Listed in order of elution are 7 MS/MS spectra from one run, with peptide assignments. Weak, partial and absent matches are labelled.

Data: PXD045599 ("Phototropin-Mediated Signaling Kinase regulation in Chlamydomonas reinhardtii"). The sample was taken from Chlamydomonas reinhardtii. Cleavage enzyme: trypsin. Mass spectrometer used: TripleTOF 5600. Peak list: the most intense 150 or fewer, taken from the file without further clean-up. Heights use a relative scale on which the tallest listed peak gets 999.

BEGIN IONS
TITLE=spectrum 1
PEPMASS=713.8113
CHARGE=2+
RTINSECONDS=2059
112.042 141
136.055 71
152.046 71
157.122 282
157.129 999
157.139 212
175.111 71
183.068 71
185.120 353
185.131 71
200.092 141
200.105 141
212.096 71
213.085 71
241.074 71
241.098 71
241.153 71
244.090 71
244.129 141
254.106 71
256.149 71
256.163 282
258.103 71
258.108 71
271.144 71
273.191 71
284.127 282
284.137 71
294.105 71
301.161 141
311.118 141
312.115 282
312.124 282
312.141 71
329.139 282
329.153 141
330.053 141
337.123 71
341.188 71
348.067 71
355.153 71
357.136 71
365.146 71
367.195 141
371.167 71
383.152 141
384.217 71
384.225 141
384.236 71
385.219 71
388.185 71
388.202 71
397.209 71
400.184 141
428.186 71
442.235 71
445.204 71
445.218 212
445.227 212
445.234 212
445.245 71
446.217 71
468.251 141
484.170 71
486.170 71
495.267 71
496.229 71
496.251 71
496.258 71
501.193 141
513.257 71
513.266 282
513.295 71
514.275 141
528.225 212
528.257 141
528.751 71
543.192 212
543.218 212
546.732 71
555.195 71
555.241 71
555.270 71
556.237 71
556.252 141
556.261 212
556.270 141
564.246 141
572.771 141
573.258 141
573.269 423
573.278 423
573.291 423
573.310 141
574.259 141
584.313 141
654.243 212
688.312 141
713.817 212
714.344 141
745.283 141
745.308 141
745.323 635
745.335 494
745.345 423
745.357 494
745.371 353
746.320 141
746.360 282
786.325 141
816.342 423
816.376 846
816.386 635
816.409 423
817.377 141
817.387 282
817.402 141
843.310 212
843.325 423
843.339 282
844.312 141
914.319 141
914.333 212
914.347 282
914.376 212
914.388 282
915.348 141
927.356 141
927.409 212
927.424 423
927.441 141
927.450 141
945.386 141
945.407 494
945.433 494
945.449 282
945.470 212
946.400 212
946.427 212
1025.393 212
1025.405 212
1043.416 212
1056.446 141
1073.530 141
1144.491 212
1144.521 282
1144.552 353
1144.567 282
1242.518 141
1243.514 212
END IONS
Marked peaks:
486.170,y4
543.192,y5 +G
843.310,y8 +GDQ
914.333,y9 +A
185.131,b2 +AI
256.163,b3 +A
384.225,b4 +Q
513.266,b5 +E
584.313,b6 +A
301.161,y3-H3PO4
388.202,y4-H3PO4
445.218,y5-H3PO4
573.278,y6-H3PO4
688.312,y7-H3PO4
745.323,y8-H3PO4
816.376,y9-H3PO4
945.407,y10-H3PO4
1144.491,y12-H3PO4
367.195,b4-NH3
514.275,b5 isotope
817.377,y9-H3PO4 isotope
844.312,y8 isotope
Top hit: AIAQEAGDQGSGS[+79.9663]R
Conf.: very likely
Runners-up: AIAQEAGDQGS[+79.9663]GSR (long shot)
The fragments leave the site open.
Backbone bonds with an ion: 7 of 13 | Observed mass: 1425.608 Da

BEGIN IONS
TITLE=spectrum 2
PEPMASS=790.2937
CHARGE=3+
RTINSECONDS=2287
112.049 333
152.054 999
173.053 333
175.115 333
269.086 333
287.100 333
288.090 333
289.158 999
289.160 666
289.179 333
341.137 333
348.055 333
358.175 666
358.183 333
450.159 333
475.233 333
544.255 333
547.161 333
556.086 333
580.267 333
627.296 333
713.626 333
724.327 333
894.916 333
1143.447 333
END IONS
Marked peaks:
289.160,y3 +GGR
475.233,y5 +AD
173.053,b2 +DG
287.100,b3 +N
544.255,y6-H3PO4
269.086,b3-H2O
Top hit: DGNVGVS[+79.9663]DKEGDEEDTS[+79.9663]ADGGR
Conf.: long shot
Runners-up: DGNVGVSDKEGDEEDT[+79.9663]S[+79.9663]ADGGR (long shot); DGNVGVS[+79.9663]DKEGDEEDT[+79.9663]SADGGR (long shot)
The fragments leave the site open.
Observed mass: 2367.859 Da

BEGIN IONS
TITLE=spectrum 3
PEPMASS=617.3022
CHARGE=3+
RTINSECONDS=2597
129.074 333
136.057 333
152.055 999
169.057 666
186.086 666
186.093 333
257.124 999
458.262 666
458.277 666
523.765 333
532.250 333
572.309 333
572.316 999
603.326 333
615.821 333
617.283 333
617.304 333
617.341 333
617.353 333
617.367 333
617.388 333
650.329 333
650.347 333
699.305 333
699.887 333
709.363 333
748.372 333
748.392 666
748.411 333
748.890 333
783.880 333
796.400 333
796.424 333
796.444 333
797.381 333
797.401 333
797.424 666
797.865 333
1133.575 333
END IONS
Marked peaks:
458.277,y4
572.316,y5 +N
709.363,y6 +H
796.400,y7 +S
1133.575,y10 +SHI
699.305,y12++ +S[+79.9663]P
797.381,y14++ +PV
186.086,b2 +GQ
257.124,b3 +A
650.329,y12-H3PO4++
748.392,y14-H3PO4++
748.890,y14-H3PO4++ isotope
Top hit: GQAPVS[+79.9663]PSHISHNPSVR
Conf.: very likely
Runners-up: GQAPVSPS[+79.9663]HISHNPSVR (long shot)
The fragments leave the site open.
Backbone bonds with an ion: 8 of 16 | Observed mass: 1848.885 Da

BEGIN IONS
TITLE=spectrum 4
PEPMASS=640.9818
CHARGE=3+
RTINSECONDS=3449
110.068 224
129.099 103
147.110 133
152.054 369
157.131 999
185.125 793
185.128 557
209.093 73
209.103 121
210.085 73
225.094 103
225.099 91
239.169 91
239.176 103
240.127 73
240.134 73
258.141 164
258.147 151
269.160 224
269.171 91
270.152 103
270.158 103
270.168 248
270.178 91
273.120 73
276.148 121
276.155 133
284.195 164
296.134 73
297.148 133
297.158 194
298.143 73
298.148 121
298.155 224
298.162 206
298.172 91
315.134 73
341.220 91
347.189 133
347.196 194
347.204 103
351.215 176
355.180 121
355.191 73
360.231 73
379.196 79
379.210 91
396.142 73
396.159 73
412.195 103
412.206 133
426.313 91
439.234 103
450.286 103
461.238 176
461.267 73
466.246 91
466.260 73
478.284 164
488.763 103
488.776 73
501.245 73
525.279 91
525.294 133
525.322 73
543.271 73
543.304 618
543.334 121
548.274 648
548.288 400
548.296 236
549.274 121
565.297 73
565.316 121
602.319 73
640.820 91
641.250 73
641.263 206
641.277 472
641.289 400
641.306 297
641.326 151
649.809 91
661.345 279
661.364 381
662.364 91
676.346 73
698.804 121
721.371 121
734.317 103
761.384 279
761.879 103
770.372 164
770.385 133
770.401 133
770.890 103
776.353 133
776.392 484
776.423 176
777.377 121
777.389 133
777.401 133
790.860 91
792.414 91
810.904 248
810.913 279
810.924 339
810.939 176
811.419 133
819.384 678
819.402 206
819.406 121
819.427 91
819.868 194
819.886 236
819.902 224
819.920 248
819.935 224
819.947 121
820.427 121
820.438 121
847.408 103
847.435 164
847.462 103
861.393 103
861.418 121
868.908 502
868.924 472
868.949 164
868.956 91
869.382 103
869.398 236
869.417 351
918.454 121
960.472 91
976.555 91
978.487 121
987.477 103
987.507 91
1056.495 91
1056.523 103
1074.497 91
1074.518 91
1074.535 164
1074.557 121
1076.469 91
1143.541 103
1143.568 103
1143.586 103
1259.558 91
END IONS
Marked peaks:
147.110,y1 +K
276.155,y2 +E
347.196,y3 +A
461.238,y4 +N
548.274,y5 +S
661.345,y6 +I
776.392,y7 +D
847.408,y8 +A
918.454,y9 +A
698.804,y13++
734.317,y14++ +A
790.860,y15++ +L
868.908,y17++ +VG
185.128,b2 +AL
284.195,b3 +V
341.220,b4 +G
1074.497,b11
258.147,y2-H2O
987.477,y10-H2O
1074.518,y11-H2O
649.809,y13-H3PO4++
770.372,y16-H3PO4++
819.920,y17-H3PO4++
1056.495,b11-H2O
488.763,b11-H3PO4++
157.131,a2
273.120,int SNA
315.134,int NAE
379.210,int GLAH
549.274,y5 isotope
777.389,y7 isotope
820.427,y17-H3PO4++ isotope
Top hit: ALVGLAHS[+79.9663]SSAADISNAEK
Conf.: long shot
Runners-up: ALVGLAHSSS[+79.9663]AADISNAEK (long shot); ALVGLAHSS[+79.9663]SAADISNAEK (long shot)
The fragments leave the site open.
Observed mass: 1919.924 Da

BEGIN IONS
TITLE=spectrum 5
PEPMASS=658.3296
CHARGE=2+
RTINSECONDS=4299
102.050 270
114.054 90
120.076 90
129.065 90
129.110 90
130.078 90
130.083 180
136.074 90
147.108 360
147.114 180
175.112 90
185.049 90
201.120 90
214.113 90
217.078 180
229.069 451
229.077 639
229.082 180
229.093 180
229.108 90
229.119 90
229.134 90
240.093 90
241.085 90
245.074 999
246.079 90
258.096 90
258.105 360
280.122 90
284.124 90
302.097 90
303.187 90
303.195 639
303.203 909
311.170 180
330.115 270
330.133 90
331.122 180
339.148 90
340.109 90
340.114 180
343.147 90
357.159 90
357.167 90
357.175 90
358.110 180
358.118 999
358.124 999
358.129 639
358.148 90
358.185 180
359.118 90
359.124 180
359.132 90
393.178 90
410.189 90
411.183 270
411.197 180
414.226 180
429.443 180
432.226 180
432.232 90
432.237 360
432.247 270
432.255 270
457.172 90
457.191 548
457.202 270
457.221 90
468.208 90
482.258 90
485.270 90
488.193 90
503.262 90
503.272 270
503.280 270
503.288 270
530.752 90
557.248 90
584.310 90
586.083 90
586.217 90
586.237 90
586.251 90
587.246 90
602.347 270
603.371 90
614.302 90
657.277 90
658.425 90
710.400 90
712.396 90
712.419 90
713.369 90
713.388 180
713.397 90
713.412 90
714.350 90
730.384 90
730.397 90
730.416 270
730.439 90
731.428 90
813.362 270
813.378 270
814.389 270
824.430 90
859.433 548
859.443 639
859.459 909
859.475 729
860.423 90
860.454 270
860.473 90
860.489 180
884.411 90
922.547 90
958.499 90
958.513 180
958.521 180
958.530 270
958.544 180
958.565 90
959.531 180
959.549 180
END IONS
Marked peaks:
147.114,y1 +K
303.203,y3 +GV
432.247,y4 +E
503.280,y5 +A
602.347,y6 +V
730.416,y7 +Q
859.459,y8 +E
958.521,y9 +V
114.054,b1 +[+42.0106]-A
229.082,b2 +D
358.124,b3 +E
457.191,b4 +V
586.237,b5 +E
813.362,b7 +QV
884.411,b8 +A
485.270,y5-H2O
712.396,y7-H2O
713.388,y7-NH3
340.114,b3-H2O
330.133,a3
357.175,int VEQ
Top hit: [+42.0106]-ADEVEQVAEGVK
Conf.: near certain
Backbone bonds with an ion: 10 of 11 | Observed mass: 1314.645 Da

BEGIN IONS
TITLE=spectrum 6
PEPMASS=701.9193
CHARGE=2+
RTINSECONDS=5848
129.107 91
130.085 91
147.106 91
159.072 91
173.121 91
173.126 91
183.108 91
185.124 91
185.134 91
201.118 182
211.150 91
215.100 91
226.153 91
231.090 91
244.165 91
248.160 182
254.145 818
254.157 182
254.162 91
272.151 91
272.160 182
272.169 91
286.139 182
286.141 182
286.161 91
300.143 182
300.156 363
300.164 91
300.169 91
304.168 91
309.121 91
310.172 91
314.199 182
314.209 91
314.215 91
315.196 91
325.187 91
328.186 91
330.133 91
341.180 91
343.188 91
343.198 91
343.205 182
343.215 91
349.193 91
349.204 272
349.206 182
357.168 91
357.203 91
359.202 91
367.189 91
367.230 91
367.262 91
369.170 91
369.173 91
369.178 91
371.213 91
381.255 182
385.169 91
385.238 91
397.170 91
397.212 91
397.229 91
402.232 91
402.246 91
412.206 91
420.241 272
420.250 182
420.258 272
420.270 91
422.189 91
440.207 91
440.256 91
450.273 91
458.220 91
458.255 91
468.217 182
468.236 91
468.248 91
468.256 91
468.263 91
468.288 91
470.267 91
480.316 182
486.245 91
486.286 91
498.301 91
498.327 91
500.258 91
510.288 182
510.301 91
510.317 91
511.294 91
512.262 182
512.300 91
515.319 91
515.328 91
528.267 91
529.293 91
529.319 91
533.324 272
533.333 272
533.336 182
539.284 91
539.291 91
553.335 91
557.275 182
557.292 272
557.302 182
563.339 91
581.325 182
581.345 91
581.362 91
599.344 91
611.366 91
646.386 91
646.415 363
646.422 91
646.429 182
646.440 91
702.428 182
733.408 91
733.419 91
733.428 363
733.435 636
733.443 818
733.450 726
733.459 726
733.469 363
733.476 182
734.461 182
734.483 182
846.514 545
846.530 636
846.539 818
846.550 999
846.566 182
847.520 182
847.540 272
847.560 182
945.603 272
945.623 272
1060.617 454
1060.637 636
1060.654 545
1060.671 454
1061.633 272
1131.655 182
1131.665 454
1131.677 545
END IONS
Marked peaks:
248.160,y2 +TK
349.206,y3 +T
420.250,y4 +A
533.333,y5 +L
646.415,y6 +I
733.443,y7 +S
367.230,y7++
846.530,y8 +I
945.603,y9 +V
1060.617,y10 +D
1131.665,y11 +A
272.160,b3 +ASL
343.198,b4 +A
458.220,b5 +D
557.292,b6 +V
130.085,y1-NH3
402.232,y4-H2O
515.319,y5-H2O
254.145,b3-H2O
325.187,b4-H2O
440.207,b5-H2O
539.284,b6-H2O
244.165,a3
286.139,int ADV
300.156,int LAD
314.209,int ISI
328.186,int DVI
Top hit: ASLADVISILATTK
Conf.: near certain
Backbone bonds with an ion: 10 of 13 | Observed mass: 1401.824 Da

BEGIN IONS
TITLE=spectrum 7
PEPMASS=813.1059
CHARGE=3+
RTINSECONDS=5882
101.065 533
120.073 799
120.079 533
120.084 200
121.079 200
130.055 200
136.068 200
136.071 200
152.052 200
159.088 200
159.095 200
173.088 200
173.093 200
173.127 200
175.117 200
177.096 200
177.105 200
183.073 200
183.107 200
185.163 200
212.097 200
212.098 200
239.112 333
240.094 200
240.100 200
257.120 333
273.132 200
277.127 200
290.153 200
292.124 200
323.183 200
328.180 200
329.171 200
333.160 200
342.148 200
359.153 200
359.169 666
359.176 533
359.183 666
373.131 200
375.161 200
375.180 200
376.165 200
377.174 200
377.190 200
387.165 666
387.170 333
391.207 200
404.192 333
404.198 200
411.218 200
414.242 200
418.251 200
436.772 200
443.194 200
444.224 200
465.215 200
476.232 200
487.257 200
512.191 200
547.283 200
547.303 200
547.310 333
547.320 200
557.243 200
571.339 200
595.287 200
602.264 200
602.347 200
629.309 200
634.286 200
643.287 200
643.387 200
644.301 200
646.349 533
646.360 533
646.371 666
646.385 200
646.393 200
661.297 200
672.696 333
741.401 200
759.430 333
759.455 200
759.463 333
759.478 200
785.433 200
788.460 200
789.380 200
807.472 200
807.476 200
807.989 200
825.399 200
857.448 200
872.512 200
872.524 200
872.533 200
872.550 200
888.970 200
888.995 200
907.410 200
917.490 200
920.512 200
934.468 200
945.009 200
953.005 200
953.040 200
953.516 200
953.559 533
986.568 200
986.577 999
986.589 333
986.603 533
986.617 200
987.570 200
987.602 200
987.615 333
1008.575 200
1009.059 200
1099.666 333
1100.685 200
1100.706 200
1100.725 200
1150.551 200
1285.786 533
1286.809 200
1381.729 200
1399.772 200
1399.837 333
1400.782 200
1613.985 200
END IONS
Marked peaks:
175.117,y1 +R
547.283,y4 +EKD
646.349,y5 +V
759.430,y6 +L
872.524,y7 +L
986.577,y8 +N
1099.666,y9 +L
1399.772,y11 +NW
888.995,y14++ +YTI
953.005,y15++ +Q
661.297,b6
183.073,b2-H2O
240.100,b3-H2O
387.165,b4-H2O
643.287,b6-H2O
907.410,b8-H2O
173.093,a2
120.079,imm(F)
953.516,y15++ isotope
1400.782,y11 isotope
Top hit: EAGFQQYTINWLNLLVEKDR
Conf.: very likely
Backbone bonds with an ion: 10 of 19 | Observed mass: 2436.296 Da